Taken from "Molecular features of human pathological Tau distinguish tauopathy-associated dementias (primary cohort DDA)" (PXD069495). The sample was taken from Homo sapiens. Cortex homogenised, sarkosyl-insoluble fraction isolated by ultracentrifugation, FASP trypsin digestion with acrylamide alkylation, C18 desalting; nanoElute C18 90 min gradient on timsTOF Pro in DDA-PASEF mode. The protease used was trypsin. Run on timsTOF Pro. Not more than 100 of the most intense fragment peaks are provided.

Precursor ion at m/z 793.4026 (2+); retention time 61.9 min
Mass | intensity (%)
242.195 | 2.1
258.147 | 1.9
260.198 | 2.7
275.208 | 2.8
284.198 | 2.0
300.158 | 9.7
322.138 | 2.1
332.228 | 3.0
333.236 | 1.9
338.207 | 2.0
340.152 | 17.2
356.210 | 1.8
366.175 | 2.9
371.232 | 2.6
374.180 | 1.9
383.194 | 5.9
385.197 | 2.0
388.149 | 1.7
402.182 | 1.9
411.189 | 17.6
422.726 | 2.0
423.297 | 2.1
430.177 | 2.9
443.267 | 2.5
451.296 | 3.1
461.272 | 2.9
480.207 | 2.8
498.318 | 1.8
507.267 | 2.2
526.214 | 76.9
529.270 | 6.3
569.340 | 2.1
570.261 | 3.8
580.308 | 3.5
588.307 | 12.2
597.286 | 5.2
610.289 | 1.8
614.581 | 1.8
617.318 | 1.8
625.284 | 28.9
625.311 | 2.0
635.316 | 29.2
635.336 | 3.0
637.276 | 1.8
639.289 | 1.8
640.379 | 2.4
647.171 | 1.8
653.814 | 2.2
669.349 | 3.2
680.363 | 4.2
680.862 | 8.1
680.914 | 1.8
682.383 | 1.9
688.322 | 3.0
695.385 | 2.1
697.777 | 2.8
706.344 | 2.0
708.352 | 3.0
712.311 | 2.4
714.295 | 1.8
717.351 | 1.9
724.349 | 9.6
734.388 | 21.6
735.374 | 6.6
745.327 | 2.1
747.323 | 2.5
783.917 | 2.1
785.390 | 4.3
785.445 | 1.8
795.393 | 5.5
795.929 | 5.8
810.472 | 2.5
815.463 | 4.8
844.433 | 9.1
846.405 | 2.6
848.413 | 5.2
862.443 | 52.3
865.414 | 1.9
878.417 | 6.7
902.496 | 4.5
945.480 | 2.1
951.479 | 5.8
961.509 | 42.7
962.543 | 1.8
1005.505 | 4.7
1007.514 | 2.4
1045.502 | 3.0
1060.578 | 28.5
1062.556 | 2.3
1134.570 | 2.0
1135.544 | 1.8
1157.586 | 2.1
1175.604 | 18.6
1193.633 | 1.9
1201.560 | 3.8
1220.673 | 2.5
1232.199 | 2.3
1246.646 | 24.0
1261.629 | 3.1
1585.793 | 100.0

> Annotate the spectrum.
  275.208 y2 +KK
  332.228 y3 +G
  461.272 y4 +E
  635.316 y5 +C[+71.0371]
  734.388 y6 +V
  862.443 y7 +Q
  961.509 y8 +V
  1060.578 y9 +V
  1175.604 y10 +D
  588.307 y10 2+
  1246.646 y11 +A
  680.363 y12 2+ +L
  340.152 b3 +[-17.0265]-QDL
  411.189 b4 +A
  526.214 b5 +D
  625.284 b6 +V
  724.349 b7 +V
  951.479 b9 +QV
  443.267 y4-H2O
  717.351 y6-NH3
  844.433 y7-H2O
  422.726 y7-H2O 2+
  1157.586 y10-H2O
  322.138 b3-H2O
  706.344 b7-H2O
  383.194 a4
  597.286 a6
  1585.793 precursor
  402.182 int(QVC[+71.0371])

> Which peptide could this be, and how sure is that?
[-17.0265]-QDLADVVQVC[+71.0371]EGKK - 99%

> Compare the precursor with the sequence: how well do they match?
The theoretical m/z is 793.3982, which gives an error of +5.6 ppm.